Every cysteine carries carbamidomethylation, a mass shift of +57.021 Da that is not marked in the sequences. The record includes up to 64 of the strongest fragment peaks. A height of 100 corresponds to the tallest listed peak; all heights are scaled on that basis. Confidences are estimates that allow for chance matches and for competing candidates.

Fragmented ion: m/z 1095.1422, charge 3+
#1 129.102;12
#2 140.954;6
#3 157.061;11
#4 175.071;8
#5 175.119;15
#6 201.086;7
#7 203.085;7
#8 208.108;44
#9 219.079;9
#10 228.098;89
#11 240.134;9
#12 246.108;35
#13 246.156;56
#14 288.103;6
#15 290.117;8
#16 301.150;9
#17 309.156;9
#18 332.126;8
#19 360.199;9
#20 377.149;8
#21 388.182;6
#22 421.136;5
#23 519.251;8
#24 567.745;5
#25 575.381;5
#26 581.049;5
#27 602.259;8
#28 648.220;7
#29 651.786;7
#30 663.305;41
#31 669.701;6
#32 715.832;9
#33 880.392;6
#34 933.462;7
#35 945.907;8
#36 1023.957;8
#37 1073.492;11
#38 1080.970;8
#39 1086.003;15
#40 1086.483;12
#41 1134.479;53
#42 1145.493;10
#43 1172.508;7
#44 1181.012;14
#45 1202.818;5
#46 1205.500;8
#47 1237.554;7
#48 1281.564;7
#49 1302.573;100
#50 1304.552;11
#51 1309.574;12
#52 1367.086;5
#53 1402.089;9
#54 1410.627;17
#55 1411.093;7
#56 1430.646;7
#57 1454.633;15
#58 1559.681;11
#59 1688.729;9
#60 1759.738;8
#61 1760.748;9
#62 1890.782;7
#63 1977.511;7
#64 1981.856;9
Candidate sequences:
- SSAMSSDGSLAENGVMAEEKPAPQMN[Deamidated]GSTGDAR - high, 90%
- SSAMSSDGSLAENGVMAEEKPAPQ[Deamidated]MNGSTGDAR - very low, 5%
Formula: C129H211N39O55S3
Calculated mass: 3282.4075 Da
Precursor mass error: -0.8 ppm
Bond coverage: 23 of 32
Protein: Constitutive coactivator of PPAR-gamma-like protein 1 (FAM120A, Q9NZB2)
Precursor neutral mass: 3282.405 Da
Peaks accounted for for the first candidate: 175.119 is y1 | 246.156 is y2 | 519.251 is y5 | 663.305 is y7 | 1134.479 is y11 | 567.745 is y11++ | 1205.500 is y12 | 1302.573 is y13 | 651.786 is y13++ | 1430.646 is y14 | 715.832 is y14++ | 1559.681 is y15 | 1688.729 is y16 | 880.392 is y17++ | 1890.782 is y18 | 945.907 is y18++ | 1023.957 is y20++ | 1080.970 is y21++ | 1145.493 is y22++ | 1181.012 is y23++ | 1237.554 is y24++ | 1309.574 is y26++ | 1367.086 is y27++ | 1410.627 is y28++ | 175.071 is b2 | 246.108 is b3 | 377.149 is b4 | 1981.856 is b20 | 1172.508 is y23-NH3++ | 1402.089 is y28-NH3++ | 157.061 is b2-H2O | 228.098 is b3-H2O | 648.220 is b7-H2O | 201.086 is internal AE | 203.085 is internal AM | 219.079 is internal MS | 290.117 is internal SAM | 332.126 is internal MAE | 421.136 is internal MSSD

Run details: Sample: Homo sapiens. Recorded for this sample: clinical group: histologically normal; time: adult; material: testis; extract: basic reversed-phase peptide fractionation; method: basic reversed-phase fractionation, LTQ Orbitrap Elite; fraction: 18. Proteolysis: trypsin. Fragmentation = HCD.